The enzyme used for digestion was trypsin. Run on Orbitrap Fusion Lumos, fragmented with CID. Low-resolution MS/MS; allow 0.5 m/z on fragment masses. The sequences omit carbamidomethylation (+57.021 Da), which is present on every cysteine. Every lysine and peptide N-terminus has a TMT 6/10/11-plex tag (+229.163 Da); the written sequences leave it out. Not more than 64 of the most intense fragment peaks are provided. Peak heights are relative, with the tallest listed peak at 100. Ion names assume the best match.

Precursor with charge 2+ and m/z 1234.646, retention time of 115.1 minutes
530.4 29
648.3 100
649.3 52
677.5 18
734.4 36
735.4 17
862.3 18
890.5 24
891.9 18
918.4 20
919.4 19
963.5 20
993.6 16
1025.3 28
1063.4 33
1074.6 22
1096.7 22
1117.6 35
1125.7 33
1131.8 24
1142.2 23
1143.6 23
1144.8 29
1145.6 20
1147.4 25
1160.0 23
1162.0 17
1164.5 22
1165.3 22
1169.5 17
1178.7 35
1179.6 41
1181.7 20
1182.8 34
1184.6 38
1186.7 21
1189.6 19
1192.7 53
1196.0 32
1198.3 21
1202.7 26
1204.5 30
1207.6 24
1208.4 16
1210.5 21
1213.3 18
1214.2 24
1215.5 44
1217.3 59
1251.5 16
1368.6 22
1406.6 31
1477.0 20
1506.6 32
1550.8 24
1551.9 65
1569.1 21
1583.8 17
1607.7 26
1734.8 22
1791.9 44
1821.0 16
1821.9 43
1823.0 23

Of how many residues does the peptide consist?
A total of 18 residues.

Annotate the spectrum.
648.3 (y4), 862.3 (y6 +VD), 963.5 (y7 +T), 1550.8 (y12), 1734.8 (y14 +PS), 1791.9 (y15 +G), 1063.4 (y17++ +WF), 530.4 (b2 +NW), 677.5 (b3 +F), 734.4 (b4 +G), 918.4 (b6 +PS), 1178.7 (b8 +PY), 1406.6 (b10 +VE), 1821.0 (b14), 890.5 (a6), 735.4 (b4 M+1)

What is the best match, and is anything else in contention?
NWFGPSPYVEVTVDGQSK
Conf.: high

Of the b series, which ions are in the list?
b2, b3, b4, b6, b8, b10 and b14.

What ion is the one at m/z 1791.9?
m/z 1791.9, ion y15, the last 15 residues (GPSPYVEVTVDGQSK), charge 1+.